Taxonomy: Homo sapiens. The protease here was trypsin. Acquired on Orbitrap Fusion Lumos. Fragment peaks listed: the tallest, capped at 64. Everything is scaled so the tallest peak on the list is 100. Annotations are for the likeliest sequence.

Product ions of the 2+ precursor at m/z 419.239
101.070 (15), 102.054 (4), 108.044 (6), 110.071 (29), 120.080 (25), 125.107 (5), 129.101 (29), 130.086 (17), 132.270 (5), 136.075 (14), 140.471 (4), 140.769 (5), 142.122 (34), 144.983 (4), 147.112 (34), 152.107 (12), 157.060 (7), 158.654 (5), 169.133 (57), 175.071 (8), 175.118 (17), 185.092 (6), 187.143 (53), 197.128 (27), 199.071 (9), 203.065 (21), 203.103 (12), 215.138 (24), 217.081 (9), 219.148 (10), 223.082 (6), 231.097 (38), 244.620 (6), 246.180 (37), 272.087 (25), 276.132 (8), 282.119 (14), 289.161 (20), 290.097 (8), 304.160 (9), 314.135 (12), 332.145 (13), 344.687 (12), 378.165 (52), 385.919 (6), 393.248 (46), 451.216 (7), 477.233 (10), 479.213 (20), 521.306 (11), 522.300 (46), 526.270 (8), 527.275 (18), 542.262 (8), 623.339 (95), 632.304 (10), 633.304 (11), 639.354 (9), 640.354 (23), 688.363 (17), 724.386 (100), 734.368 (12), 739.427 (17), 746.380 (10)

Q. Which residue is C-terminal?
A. That is lysine (K).

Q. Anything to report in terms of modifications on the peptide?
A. Nope.

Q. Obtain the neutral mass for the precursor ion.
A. 836.463 Da, from (m/z − 1.00728) × 2.

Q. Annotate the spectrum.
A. 724.39: y_6, 623.34: y_5, 187.14: a_2, 378.17: internal-TEF, 393.25: y_3, 231.10: internal-TE, 246.18: y_2, 147.11: y_1, 129.10: y_1-H2O, 197.13: b_2-H2O, 120.08: immonium F, 215.14: b_2, 479.21: internal-TTEF, 130.09: y_1-NH3, 332.15: internal-TTE, 203.10: internal-TT, 314.14: internal-TTE-H2O, 477.23: internal-TEFV, 185.09: internal-TT-H2O, 102.05: immonium E

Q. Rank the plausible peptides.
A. LTTEFVK
ID confidence: 0.99

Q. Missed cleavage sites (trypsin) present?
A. No missed cleavages.

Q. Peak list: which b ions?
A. b2.

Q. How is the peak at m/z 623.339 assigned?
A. That peak, m/z 623.339, is y_5: the last 5 residues (TEFVK), charge 1+.

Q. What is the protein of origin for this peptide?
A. Mannosyl-oligosaccharide glucosidase (MOGS, Q13724), residues 168 to 174.